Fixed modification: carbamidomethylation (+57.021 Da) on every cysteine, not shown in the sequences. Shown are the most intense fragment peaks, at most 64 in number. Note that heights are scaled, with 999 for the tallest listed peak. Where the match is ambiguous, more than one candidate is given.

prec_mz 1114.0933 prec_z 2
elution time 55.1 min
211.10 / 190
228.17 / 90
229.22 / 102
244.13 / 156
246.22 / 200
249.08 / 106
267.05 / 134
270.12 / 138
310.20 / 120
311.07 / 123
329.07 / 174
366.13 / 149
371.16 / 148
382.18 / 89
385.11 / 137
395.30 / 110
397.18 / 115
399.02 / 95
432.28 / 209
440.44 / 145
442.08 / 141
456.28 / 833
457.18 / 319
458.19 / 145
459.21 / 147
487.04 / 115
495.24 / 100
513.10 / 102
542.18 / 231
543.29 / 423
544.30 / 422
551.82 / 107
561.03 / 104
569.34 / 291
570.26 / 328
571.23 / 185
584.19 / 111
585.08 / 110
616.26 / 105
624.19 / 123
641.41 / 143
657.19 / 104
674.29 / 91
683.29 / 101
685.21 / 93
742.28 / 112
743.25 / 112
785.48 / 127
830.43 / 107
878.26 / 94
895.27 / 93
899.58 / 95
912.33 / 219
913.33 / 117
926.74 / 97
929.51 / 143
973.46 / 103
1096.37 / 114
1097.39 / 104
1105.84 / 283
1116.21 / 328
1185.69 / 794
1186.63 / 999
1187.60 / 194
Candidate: INGGSTWNVIPDTVVIEGTVR (prob. 99%)
Modified residues: none
Monoisotopic mass: 2226.1644 Da
Mass error: +3.4 ppm
Intensity explained: 22%
Backbone bonds with an ion: 7 of 20
Organism: Bacillus subtilis
Precursor neutral mass: 2226.172 Da
Order taken from the database: I1-N2, G3-N8, P11-D12, T13-V15, I16-E17, G18-R21
Fragment matches: 211.10: b2-NH3; 228.17: b2; 267.05: b3-H2O; 432.28: y4; 543.29: y5-H2O; 674.29: y6; 830.43: b8; 912.33: b9-NH3; 913.33: b9-NH3 isotope; 929.51: b9; 973.46: y9; 1185.69: y11

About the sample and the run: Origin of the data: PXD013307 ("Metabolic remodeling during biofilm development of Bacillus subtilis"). The specimen is from Bacillus subtilis subsp. subtilis NCIB 3610 = ATCC 6051 = DSM 10. The sample: strain: NCIB 3610; material: pellicle biofilm cells; time: 32 h. The protease used was trypsin. For these spectra the fragmentation method was HCD. Fragments were measured at unit resolution, so match them within 0.5 m/z.